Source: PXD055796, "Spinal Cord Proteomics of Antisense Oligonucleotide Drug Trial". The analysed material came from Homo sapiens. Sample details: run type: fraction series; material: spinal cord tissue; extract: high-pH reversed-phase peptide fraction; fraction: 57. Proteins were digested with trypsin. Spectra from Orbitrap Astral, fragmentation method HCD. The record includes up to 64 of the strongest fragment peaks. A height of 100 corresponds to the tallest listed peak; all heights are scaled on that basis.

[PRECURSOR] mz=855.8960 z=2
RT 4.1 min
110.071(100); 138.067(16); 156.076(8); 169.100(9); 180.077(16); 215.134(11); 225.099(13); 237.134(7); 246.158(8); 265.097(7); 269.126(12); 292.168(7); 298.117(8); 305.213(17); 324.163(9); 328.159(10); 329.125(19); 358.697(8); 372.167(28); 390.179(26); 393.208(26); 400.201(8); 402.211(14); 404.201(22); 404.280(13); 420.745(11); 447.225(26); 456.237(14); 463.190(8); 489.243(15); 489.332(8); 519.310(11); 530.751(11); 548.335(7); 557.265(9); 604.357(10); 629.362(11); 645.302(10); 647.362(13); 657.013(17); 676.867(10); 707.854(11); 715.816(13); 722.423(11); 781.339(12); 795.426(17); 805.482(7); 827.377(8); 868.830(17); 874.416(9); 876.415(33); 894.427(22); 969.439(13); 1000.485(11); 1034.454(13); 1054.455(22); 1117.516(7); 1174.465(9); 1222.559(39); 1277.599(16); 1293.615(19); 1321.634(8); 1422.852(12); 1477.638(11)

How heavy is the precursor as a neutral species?
Neutral mass = 2 × (m/z − 1.00728) = 1709.777 Da.

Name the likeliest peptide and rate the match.
(+304.21)-VDQC(+57.02)SC(+57.02)PAVHSF, very high

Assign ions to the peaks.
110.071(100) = imm. H; 138.067(16) = ?; 156.076(8) = ?; 169.100(9) = ?; 180.077(16) = ?; 215.134(11) = ?; 225.099(13) = ?; 237.134(7) = ?; 246.158(8) = ?; 265.097(7) = ?; 269.126(12) = ?; 292.168(7) = ?; 298.117(8) = ?; 305.213(17) = whole tag; 324.163(9) = int VHS; 328.159(10) = ?; 329.125(19) = int C(+57.02)PA; 358.697(8) = ?; 372.167(28) = y3-H2O; 390.179(26) = y3; 393.208(26) = ?; 400.201(8) = ?; 402.211(14) = ?; 404.201(22) = ?; 404.280(13) = b1; 420.745(11) = ?; 447.225(26) = ?; 456.237(14) = ?; 463.190(8) = ?; 489.243(15) = y4; 489.332(8) = ?; 519.310(11) = b2; 530.751(11) = ?; 548.335(7) = ?; 557.265(9) = ?; 604.357(10) = ?; 629.362(11) = b3-H2O; 645.302(10) = ?; 647.362(13) = b3; 657.013(17) = ?; 676.867(10) = ?; 707.854(11) = ?; 715.816(13) = ?; 722.423(11) = ?; 781.339(12) = ?; 795.426(17) = ?; 805.482(7) = ?; 827.377(8) = ?; 868.830(17) = ?; 874.416(9) = ?; 876.415(33) = b5-H2O; 894.427(22) = b5; 969.439(13) = ?; 1000.485(11) = ?; 1034.454(13) = ?; 1054.455(22) = b6; 1117.516(7) = ?; 1174.465(9) = y10-H2O; 1222.559(39) = b8; 1277.599(16) = ?; 1293.615(19) = a9; 1321.634(8) = b9; 1422.852(12) = ?; 1477.638(11) = ?

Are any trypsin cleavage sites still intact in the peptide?
Zero missed sites.

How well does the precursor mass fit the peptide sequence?
Referenced to the computed m/z of 855.8986, the error is -3.0 ppm.